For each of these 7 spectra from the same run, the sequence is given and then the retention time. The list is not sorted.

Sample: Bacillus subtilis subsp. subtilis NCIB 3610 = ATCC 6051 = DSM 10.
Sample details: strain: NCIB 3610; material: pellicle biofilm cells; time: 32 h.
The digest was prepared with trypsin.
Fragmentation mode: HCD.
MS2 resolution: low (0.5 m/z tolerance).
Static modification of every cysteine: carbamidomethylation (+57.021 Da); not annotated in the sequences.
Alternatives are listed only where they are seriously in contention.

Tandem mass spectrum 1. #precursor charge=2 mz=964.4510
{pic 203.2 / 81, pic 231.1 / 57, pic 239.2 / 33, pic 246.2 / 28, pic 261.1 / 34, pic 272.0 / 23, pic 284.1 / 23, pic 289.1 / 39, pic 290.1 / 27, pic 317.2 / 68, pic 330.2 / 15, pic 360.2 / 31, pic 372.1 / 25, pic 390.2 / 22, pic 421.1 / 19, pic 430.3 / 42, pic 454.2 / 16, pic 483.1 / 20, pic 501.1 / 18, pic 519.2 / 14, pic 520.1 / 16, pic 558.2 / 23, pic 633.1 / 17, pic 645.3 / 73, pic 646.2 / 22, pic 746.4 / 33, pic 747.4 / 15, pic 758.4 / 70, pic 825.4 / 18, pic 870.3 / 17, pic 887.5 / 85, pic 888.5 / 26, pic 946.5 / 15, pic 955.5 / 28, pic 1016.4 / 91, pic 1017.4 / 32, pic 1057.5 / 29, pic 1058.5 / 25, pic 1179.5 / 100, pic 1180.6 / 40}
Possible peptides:
1) VMECQTYEELSQIAAR (99%)
Ion assignments:
246.2 y2+
317.2 y3+
430.3 y4+
558.2 y5+
645.3 y6+
758.4 y7+
887.5 y8+
1016.4 y9+
1179.5 y10+
231.1 b2+
360.2 b3+
520.1 b4+
203.2 a2+
955.5 prec-H2O++
646.2 y6+ M+1
888.5 y8+ M+1
1017.4 y9+ M+1
1180.6 y10+ M+1
Retention time: 43.7 min

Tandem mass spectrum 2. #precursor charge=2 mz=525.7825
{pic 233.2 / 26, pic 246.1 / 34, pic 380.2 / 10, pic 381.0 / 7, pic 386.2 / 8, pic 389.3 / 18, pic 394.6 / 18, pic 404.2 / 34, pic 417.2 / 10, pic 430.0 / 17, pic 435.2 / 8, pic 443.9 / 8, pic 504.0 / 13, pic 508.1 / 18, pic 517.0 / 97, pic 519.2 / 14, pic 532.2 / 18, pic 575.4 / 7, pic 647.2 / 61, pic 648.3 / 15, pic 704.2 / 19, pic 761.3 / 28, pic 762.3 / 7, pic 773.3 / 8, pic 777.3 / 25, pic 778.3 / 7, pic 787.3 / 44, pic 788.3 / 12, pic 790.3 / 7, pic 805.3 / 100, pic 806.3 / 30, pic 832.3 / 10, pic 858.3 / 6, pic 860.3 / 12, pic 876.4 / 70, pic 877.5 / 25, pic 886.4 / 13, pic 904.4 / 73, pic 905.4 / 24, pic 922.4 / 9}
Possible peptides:
1) FIRDDGTVK (99%)
Ion assignments:
246.1 y2+
404.2 y4+
519.2 y5+
790.3 y7+
417.2 b3+
532.2 b4+
647.2 b5+
704.2 b6+
805.3 b7+
904.4 b8+
386.2 y4-H2O+
773.3 y7-NH3+
787.3 b7-H2O+
233.2 a2+
389.3 a3+
777.3 a7+
886.4 b8-H2O+ or y8-NH3+
517.0 prec-H2O++
648.3 b5+ M+1
806.3 b7+ M+1
905.4 b8+ M+1
Retention time: 19.4 min

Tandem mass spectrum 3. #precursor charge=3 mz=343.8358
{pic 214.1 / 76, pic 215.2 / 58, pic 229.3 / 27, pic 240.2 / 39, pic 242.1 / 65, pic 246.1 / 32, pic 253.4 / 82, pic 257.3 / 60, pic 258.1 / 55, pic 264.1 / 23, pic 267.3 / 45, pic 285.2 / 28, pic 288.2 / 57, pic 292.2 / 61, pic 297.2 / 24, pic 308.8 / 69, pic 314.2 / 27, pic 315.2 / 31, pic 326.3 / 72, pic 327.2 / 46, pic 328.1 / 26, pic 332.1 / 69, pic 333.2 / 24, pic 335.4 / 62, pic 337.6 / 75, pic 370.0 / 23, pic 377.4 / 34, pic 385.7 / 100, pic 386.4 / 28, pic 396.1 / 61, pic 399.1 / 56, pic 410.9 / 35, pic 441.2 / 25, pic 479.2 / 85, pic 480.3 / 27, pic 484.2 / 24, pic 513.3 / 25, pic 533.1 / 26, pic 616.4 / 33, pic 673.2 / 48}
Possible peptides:
1) QMPGHFGQK (99%)
Ion assignments:
332.1 y3+
479.2 y4+
240.2 y4++
616.4 y5+
308.8 y5++
673.2 y6+
385.7 y7++
314.2 y3-H2O+
533.1 b5-H2O+
480.3 y4+ M+1
Retention time: 19.7 min

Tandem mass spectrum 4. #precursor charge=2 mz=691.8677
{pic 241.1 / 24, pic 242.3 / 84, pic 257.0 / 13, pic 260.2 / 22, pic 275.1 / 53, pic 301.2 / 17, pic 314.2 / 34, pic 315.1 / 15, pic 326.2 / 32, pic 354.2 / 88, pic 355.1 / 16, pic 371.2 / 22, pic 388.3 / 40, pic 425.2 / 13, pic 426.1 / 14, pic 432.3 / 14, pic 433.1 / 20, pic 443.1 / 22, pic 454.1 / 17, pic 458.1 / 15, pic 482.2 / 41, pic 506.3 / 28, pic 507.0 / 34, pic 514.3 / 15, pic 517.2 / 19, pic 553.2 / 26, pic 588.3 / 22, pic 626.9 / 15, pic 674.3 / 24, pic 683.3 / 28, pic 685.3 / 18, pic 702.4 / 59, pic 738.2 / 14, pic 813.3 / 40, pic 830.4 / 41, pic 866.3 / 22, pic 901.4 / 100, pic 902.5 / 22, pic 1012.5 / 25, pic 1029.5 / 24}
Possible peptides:
1) [-17.0265]-QELQAQNAELKK (99%)
Ion assignments:
275.1 y2+
388.3 y3+
517.2 y4+
588.3 y5+
702.4 y6+
830.4 y7+
901.4 y8+
1029.5 y9+
241.1 b2+
354.2 b3+
482.2 b4+
553.2 b5+
866.3 b8+
371.2 y3-NH3+
685.3 y6-NH3+
1012.5 y9-NH3+
326.2 a3+
454.1 a4+
355.1 b3+ M+1
902.5 y8+ M+1
Retention time: 25.7 min

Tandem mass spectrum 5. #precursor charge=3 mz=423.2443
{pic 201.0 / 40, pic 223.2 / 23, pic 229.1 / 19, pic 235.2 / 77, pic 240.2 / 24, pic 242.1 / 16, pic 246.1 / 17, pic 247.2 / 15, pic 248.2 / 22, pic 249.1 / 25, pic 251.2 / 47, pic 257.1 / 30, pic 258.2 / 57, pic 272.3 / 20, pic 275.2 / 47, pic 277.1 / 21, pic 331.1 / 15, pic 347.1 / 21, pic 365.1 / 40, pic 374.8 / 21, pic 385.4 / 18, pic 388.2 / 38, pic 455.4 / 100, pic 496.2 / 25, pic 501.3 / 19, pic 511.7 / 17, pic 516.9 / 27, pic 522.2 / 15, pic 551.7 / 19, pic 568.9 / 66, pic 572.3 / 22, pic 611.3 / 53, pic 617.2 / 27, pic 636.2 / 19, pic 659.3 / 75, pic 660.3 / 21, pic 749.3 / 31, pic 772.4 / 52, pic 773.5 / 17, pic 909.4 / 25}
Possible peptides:
1) MNIHISALIQK (99%)
Ion assignments:
275.2 y2+
388.2 y3+
501.3 y4+
251.2 y4++
572.3 y5+
659.3 y6+
772.4 y7+
909.4 y8+
455.4 y8++
511.7 y9++
568.9 y10++
246.1 b2+
496.2 b4+
257.1 y2-H2O+
229.1 b2-NH3+
749.3 b7-H2O+
331.1 a3+
660.3 y6+ M+1
773.5 y7+ M+1
Retention time: 40.3 min

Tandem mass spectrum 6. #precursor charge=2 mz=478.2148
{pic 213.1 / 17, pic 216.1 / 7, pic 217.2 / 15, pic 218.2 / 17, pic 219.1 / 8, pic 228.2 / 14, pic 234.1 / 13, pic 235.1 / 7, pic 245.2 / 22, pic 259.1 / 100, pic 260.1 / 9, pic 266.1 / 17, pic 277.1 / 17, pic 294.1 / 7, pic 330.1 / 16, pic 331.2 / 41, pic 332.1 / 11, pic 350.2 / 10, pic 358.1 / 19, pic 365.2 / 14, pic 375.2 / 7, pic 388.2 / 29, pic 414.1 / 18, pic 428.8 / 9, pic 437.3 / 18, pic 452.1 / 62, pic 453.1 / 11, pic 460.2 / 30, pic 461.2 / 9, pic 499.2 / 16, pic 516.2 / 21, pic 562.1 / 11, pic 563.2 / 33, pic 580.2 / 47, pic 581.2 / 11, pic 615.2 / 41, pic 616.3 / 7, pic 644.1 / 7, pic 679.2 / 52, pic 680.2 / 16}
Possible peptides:
1) EM[+15.9949]VQSM[+15.9949]AK (99%)
Ion assignments:
218.2 y2+
365.2 y3+
452.1 y4+
580.2 y5+
679.2 y6+
277.1 b2+
259.1 b2-H2O+
358.1 b3-H2O+
563.2 y5-NH3+ or a5+
453.1 y4+ M+1
581.2 y5+ M+1
680.2 y6+ M+1
Retention time: 20.8 min

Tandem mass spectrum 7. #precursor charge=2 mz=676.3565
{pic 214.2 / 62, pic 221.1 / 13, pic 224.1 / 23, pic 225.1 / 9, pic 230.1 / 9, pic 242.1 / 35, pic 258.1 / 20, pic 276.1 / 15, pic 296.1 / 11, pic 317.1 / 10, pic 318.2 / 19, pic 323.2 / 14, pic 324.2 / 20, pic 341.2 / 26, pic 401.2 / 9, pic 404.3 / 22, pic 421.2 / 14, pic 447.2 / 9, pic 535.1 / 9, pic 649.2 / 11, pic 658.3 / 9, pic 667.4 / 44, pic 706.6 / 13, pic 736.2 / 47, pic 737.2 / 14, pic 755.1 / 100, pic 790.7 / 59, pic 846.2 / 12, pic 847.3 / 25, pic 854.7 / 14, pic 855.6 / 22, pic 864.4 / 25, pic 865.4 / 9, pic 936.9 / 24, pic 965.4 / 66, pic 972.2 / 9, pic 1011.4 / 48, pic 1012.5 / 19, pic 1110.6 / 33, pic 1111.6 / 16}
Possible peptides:
1) QLVFQSNMSGLK (99%)
Ion assignments:
317.1 y3+
404.3 y4+
649.2 y6+
736.2 y7+
864.4 y8+
1011.4 y9+
1110.6 y10+
242.1 b2+
341.2 b3+
224.1 b2-H2O+
323.2 b3-H2O+
324.2 b3-NH3+
214.2 a2+
667.4 prec-H2O++
737.2 y7+ M+1
865.4 y8+ M+1
1012.5 y9+ M+1
1111.6 y10+ M+1
Retention time: 40.4 min